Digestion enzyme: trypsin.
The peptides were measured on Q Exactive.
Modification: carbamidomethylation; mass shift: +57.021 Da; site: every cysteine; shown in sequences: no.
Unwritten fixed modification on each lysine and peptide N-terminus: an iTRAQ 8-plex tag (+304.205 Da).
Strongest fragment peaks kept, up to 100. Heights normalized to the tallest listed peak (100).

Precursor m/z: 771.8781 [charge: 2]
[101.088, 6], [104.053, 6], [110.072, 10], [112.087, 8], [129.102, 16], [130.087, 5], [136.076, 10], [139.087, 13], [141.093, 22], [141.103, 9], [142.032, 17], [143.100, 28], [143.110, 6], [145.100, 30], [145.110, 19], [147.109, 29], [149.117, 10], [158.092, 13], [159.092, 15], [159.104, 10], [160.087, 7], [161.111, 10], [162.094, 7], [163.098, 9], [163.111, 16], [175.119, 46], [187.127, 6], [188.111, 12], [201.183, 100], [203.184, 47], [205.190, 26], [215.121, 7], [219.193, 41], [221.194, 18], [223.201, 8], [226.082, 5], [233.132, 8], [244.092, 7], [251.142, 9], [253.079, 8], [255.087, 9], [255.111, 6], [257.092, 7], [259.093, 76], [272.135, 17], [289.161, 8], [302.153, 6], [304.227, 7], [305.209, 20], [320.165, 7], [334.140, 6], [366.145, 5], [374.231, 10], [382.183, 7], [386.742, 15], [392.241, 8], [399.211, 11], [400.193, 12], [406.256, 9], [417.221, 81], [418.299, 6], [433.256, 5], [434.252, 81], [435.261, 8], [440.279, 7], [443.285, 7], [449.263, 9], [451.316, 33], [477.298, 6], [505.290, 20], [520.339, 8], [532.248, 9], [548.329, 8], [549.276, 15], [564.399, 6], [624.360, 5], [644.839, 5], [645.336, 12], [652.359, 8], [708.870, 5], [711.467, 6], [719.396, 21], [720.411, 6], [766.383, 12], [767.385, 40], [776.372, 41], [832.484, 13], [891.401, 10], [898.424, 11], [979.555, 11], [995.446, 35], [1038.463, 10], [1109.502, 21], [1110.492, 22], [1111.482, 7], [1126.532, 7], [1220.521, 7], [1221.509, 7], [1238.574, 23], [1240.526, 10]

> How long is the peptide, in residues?
10 residues long.

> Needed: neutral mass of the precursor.
A neutral mass of 1541.742 Da follows from (m/z − 1.00728) × 2.

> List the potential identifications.
1. EAFN[Deamidated]MIDQNR (firm, 99%)

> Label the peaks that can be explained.
mz,ion
104.053,imm M
112.087,imm R-17
158.092,y(1)-17
175.119,y(1)
272.135,y(2)-17
289.161,y(2)
334.140,AFN[Deamidated] internal
399.211,y(3)-18
400.193,y(3)-17
406.256,a(1)
417.221,y(3)
434.252,b(1)
477.298,a(2)
505.290,b(2)
532.248,y(4)
624.360,a(3)
645.336,y(5)
652.359,b(3)
767.385,b(4)
776.372,y(6)
891.401,y(7)
898.424,b(5)
1038.463,y(8)
1109.502,y(9)
1126.532,b(7)

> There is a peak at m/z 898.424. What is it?
The ion at m/z 898.424 is b(5), corresponding to the first 5 residues (EAFNM), charge 1+.

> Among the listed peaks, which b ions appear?
b1, b2, b3, b4, b5 and b7.

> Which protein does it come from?
Myosin regulatory light polypeptide 9 (MYL9, P24844), residues 36 to 45 (not unique: other genes encoding it, 2).